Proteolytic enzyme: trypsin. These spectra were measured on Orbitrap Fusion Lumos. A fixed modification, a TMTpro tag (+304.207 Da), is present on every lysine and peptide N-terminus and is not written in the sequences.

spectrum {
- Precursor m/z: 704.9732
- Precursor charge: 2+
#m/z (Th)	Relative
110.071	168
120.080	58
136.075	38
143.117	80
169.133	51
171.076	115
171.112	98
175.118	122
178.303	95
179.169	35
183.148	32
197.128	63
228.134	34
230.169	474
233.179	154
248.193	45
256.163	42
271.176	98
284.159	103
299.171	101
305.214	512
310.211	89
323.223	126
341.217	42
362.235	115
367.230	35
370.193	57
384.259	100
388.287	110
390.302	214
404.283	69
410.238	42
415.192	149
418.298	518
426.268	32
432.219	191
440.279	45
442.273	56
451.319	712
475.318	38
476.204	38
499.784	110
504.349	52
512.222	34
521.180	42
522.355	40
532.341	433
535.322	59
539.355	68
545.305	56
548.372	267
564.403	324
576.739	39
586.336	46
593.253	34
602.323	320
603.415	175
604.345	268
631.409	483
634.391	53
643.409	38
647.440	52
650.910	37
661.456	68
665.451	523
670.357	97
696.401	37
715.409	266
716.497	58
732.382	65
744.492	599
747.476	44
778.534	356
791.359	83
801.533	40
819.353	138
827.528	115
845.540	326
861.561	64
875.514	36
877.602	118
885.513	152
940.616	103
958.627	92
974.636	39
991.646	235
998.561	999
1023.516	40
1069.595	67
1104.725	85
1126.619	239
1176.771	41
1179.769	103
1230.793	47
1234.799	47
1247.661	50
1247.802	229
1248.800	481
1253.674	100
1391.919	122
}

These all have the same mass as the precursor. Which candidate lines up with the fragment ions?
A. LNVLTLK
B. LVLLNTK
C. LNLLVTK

Selected: A, LNVLTLK. Totals of matched b and y ions: 12 for A, 4 for B and 6 for C.

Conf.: almost certain
Peak assignments: 451.319 [y1], 744.492 [b4], 665.451 [y3], 418.298 [b1], 305.214 [cleaved tag], 631.409 [b3], 532.341 [b2], 778.534 [y4], 845.540 [b5], 564.403 [y2], 991.646 [y6], 390.302 [a1], 603.415 [a3], 877.602 [y5], 827.528 [b5-H2O], 940.616 [b6-H2O], 958.627 [b6], 716.497 [a4], 504.349 [a2], 647.440 [y3-H2O]